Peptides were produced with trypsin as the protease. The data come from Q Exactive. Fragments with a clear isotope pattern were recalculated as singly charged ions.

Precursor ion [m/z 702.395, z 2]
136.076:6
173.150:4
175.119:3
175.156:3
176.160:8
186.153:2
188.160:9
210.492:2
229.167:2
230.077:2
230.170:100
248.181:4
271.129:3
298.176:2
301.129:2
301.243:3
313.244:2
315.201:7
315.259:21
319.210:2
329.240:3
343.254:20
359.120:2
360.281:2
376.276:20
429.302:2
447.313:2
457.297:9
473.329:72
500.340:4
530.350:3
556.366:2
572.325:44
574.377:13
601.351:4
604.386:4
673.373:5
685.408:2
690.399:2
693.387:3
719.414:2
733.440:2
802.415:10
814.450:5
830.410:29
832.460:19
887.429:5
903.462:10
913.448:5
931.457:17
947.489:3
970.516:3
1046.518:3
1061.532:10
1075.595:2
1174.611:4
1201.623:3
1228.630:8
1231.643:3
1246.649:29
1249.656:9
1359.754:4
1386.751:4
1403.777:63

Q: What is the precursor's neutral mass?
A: Evaluating 2 × (m/z − 1.00728) gives 1402.775 Da.

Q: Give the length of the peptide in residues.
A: Its length is 8 residues.

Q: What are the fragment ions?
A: y1 +K[+229.1629] at 376.28; y2 +P at 473.33; y3 +T at 574.38; y5 +EE at 832.46; y6 +D at 947.49; y7 +N at 1061.53; b1 +[+229.1629]-I at 343.25; b2 +N at 457.30; b3 +D at 572.33; b5 +EE at 830.41; b6 +T at 931.46; y3-H2O at 556.37; y4-H2O at 685.41; y5-H2O at 814.45; b6-H2O at 913.45; a1 at 315.26; a2 at 429.30; a5 at 802.42; a6 at 903.46; precursor-H2O^2+ at 693.39; precursor at 1403.78; internal ND at 230.08; internal NDE at 359.12; tag ion at 230.17

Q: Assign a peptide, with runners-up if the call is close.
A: [+229.1629]-INDEETPK[+229.1629]
Confidence: 99%